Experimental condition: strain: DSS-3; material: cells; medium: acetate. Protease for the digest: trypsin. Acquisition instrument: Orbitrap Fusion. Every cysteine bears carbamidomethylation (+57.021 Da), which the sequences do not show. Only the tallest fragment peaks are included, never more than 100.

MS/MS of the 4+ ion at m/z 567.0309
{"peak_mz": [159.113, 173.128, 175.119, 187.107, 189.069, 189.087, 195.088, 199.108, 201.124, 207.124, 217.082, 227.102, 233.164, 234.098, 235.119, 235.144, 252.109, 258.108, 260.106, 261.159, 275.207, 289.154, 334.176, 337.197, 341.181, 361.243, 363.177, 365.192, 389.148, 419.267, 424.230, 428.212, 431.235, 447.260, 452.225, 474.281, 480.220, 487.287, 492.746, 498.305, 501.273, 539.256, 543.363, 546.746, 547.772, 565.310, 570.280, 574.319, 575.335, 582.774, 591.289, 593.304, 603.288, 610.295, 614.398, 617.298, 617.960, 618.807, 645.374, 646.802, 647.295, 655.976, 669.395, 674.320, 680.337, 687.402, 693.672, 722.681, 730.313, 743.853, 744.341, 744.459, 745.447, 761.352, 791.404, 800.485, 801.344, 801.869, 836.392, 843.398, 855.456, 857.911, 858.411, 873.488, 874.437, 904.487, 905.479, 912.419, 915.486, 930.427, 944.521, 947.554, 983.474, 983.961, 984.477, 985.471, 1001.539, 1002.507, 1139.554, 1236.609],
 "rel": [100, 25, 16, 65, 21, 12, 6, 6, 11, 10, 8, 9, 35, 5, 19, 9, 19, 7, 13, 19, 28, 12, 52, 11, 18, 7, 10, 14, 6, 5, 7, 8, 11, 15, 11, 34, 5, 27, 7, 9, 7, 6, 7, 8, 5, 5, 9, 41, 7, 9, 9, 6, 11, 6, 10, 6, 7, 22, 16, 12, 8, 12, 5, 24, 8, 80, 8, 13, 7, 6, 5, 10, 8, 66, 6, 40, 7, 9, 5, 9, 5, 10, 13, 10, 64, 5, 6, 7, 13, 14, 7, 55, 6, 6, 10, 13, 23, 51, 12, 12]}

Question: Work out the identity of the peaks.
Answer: 175.119 is y1 +R, 431.235 is y3 +QQ, 617.298 is y5 +GE, 674.320 is y6 +G, 761.352 is y7 +S, 874.437 is y8 +L, 1139.554 is y10 +HQ, 570.280 is y10^2+, 1236.609 is y11 +P, 618.807 is y11^2+, 743.853 is y13^2+ +SY, 857.911 is y15^2+ +ID, 617.960 is y16^3+ +H, 655.976 is y18^3+ +GG, 693.672 is y19^3+ +L, 722.681 is y20^3+ +S, 187.107 is b2 +VS, 984.477 is y9-H2O, 985.471 is y9-NH3, 492.746 is y9-H2O^2+, 610.295 is y11-NH3^2+, 159.113 is a2, 252.109 is int GGH, 363.177 is int PHQ, 365.192 is int LGGH, 858.411 is y15^2+ 13C

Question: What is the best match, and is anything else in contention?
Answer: VSLGGHIDSYPHQLSGGEQQR, 99%
Further peaks fit a co-eluting peptide: SVFIISPDKK [z=2] - 275.207 is y2, 334.176 is b3, 447.260 is b4, 487.287 is y4, 574.319 is y5, 687.402 is y6, 800.485 is y7, 947.554 is y8